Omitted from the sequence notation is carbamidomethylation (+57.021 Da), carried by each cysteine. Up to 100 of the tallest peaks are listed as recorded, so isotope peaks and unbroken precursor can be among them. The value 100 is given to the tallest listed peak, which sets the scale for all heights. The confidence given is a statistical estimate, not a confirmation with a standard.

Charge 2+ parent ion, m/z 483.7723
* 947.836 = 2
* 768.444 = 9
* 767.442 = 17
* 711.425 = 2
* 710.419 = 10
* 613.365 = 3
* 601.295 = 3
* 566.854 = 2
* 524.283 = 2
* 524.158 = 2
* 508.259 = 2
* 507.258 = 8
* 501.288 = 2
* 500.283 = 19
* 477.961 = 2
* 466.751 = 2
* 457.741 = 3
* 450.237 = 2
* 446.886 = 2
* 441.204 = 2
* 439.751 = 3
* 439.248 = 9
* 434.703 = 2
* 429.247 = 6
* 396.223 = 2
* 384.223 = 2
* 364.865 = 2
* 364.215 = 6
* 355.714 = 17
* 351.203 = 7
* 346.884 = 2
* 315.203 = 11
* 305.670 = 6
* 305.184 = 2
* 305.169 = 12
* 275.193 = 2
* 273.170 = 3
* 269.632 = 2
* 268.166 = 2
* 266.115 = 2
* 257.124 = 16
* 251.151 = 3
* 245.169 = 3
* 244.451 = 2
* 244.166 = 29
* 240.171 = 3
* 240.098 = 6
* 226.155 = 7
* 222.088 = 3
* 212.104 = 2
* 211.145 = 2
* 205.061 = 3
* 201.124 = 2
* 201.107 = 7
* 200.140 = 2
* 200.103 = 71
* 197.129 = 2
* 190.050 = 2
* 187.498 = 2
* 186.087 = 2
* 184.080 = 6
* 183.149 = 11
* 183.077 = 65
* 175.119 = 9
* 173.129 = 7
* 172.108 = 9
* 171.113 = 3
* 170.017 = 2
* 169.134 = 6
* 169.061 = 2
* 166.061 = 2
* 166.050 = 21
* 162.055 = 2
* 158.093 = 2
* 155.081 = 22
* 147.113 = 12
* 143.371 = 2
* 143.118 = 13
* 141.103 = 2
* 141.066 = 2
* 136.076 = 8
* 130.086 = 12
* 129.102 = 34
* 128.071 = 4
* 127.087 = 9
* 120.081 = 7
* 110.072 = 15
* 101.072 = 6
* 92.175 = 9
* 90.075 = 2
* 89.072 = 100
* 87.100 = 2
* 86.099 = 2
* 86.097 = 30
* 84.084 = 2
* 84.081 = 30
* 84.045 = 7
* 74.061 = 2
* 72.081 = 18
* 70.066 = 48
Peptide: AQGPIANAPK
Assignment confidence: 99%
Modifications: none | Monoisotopic mass: 965.5294 Da | Precursor error: +0.6 ppm | Species: Aliivibrio salmonicida | Observed mass: 965.530 Da | Residues whose order the peaks leave open: A1-Q2
Matched peaks: {"70.066": "imm(P)", "84.045": "imm(Q-NH3)", "84.081": "imm(K-NH3)", "86.097": "imm(L/I)", "87.100": "imm(L/I)+i", "101.072": "imm(Q)", "127.087": "GP-CO internal", "129.102": "y1-H2O", "130.086": "y1-NH3", "147.113": "y1", "155.081": "GP internal", "158.093": "QG-CO internal", "172.108": "a2", "183.077": "b2-NH3", "183.149": "PI-CO internal", "184.080": "b2-NH3+i", "186.087": "QG internal", "200.103": "b2", "201.107": "b2+i", "211.145": "PI internal", "226.155": "y2-H2O", "240.098": "b3-NH3", "244.166": "y2", "245.169": "y2+i", "257.124": "b3", "268.166": "GPI internal", "315.203": "y3", "355.714": "y7²⁺", "384.223": "y8²⁺", "396.223": "QGPI internal", "429.247": "y4", "450.237": "b5-NH3", "500.283": "y5", "501.288": "y5+i", "613.365": "y6", "710.419": "y7", "711.425": "y7+i", "767.442": "y8", "768.444": "y8+i"}

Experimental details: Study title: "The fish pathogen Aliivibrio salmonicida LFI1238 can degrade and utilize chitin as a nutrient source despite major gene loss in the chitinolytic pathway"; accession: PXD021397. The sample under study is from Aliivibrio salmonicida LFI1238. Sample conditions: strain: LFI1238; medium: minimal medium with 1% beta-chitin as sole carbon source; time: mid-exponential phase. Digestion was done with trypsin. Acquisition details: instrument Q Exactive, fragmentation HCD.